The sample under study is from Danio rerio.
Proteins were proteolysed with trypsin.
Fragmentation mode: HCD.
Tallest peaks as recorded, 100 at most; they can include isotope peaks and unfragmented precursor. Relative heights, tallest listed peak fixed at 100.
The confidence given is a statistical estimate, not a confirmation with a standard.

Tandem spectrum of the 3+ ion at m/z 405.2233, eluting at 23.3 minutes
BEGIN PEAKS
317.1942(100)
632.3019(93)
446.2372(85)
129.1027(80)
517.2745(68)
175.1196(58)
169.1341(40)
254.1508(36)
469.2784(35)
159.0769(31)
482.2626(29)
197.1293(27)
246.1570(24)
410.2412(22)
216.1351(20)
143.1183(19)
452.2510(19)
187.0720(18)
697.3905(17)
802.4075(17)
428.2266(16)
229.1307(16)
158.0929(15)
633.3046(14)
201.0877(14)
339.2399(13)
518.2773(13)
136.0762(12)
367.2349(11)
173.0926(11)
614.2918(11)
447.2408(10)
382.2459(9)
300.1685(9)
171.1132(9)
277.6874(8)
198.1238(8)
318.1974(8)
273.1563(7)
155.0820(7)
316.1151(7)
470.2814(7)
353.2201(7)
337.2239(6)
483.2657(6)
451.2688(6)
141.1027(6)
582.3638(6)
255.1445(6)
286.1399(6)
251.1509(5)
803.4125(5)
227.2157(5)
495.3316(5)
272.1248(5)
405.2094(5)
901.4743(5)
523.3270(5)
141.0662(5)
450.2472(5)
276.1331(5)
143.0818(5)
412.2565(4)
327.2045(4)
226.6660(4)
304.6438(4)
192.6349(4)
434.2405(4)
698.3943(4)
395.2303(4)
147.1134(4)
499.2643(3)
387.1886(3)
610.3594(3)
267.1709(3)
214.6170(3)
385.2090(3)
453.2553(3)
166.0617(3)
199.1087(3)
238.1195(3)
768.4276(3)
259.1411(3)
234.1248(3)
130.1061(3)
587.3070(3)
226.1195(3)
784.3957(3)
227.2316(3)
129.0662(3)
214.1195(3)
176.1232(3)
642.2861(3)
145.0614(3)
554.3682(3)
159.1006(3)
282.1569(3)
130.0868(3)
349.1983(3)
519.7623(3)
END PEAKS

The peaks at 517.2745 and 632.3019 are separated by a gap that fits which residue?
A difference of 115.0274 is observed; it matches aspartate (D), residue mass 115.0269.

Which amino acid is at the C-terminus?
R = arginine.

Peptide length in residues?
12 residues in total.

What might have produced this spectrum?
SKPVGIDAEAAR
Match confidence: probable

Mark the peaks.
int(AA) 143.0818, int(GI-CO) 143.1183, y1-NH3 158.0929, int(DA-CO) 159.0769, y3++ 159.1006, int(PV-CO) 169.1341, int(GI) 171.1132, int(AE-CO) 173.0926, y1 175.1196, y1 M+1 176.1232, int(DA) 187.0720, int(PV) 197.1293, b2-H2O 198.1238, b2-NH3 199.1087, int(AE) 201.0877, y4-H2O++ 214.6170, b2 216.1351, y2-NH3 229.1307, y2 246.1570, int(PVG) 254.1508, y5++ 259.1411, int(AEA) 272.1248, int(GID) 286.1399, y3-NH3 300.1685, int(DAE) 316.1151, y3 317.1942, y3 M+1 318.1974, b7++ 349.1983, int(PVGI) 367.2349, int(KPVG) 382.2459, int(VGID) 385.2090, b4-NH3 395.2303, b4 412.2565, y4-H2O 428.2266, y4 446.2372, y4 M+1 447.2408, b5-H2O 451.2688, b5-NH3 452.2510, b5-NH3 M+1 453.2553, b5 469.2784, b5 M+1 470.2814, int(PVGID) 482.2626, int(PVGID) M+1 483.2657, y5-H2O 499.2643, y5 517.2745, y5 M+1 518.2773, a6 554.3682, b6 582.3638, y6-H2O 614.2918, y6 632.3019, y6 M+1 633.3046, b7 697.3905, b7 M+1 698.3943, b8 768.4276, y8-H2O 784.3957, y8 802.4075, y8 M+1 803.4125, y9 901.4743

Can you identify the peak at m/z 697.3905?
Assignment for m/z 697.3905: b7, i.e. the first 7 residues (SKPVGID), charge 1+.

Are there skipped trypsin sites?
There are none.